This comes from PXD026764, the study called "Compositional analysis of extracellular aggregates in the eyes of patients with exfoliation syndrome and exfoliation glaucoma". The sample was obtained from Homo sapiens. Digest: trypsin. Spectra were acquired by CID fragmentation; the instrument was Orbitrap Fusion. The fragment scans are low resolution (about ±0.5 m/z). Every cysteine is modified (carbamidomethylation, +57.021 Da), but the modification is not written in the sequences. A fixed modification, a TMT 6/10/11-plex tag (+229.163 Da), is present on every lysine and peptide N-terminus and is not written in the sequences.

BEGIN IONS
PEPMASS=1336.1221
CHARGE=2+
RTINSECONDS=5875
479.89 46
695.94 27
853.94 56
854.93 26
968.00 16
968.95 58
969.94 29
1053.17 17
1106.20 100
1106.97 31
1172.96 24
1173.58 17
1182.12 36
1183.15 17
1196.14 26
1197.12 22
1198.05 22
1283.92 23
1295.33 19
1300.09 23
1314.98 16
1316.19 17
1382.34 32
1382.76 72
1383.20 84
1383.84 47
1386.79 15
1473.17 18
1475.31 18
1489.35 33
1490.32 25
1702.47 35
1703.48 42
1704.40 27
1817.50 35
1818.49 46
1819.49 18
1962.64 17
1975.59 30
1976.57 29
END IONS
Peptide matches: no peptide assigned